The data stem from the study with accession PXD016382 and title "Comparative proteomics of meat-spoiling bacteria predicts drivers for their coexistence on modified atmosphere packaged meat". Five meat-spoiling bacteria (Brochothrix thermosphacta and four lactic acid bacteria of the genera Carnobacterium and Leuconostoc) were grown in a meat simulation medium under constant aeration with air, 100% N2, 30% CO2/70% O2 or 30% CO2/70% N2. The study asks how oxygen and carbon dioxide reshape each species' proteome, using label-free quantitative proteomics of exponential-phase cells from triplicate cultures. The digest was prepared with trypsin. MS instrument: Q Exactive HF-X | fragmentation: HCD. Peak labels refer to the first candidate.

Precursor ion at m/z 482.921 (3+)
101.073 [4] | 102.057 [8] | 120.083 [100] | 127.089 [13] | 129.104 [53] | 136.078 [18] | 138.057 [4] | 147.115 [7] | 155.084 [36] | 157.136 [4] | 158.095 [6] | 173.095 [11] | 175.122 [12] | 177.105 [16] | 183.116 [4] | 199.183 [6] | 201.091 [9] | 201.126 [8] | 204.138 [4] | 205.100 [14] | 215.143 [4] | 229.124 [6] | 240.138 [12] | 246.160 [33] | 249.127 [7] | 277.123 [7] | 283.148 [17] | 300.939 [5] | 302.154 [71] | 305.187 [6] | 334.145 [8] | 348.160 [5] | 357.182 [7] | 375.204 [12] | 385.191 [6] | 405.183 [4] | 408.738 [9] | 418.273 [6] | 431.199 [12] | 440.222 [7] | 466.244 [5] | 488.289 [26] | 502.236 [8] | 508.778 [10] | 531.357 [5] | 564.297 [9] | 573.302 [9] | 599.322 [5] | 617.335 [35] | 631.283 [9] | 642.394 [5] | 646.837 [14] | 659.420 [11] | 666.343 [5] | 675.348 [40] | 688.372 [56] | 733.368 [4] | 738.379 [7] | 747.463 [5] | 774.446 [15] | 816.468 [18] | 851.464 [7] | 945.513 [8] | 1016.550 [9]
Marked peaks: 175.122 is y1, 246.160 is y2, 375.204 is y3, 488.289 is y4, 617.335 is y5, 688.372 is y6, 816.468 is y7, 408.738 is y7++, 945.513 is y8, 1016.550 is y9, 508.778 is y9++, 573.302 is y10++, 646.837 is y11++, 675.348 is y12++, 155.084 is b2, 302.154 is b3, 431.199 is b4, 502.236 is b5, 631.283 is b6, 158.095 is y1-NH3, 599.322 is y5-H2O, 564.297 is y10-H2O++, 666.343 is y12-H2O++, 127.089 is a2, 173.095 is int EA-CO, 177.105 is int GF-CO, 201.091 is int EA, 205.100 is int GF, 249.127 is int FE-CO, 277.123 is int FE, 334.145 is int GFE, 348.160 is int FEA, 405.183 is int GFEA, 102.057 is E immonium, 120.083 is F immonium
Best candidate: PGFEAEKAELEAR
Match confidence: almost certain, 99%
Other possibilities: n/a
Chemical formula: C63H99N17O22 | Calculated monoisotopic mass: 1445.7151 Da | Matched intensity: 72% | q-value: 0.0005 | From protein: Glucose-6-phosphate isomerase (pgi, A0A1D2LA04) | Protein positions: 435-447 | Order not shown by the fragments: none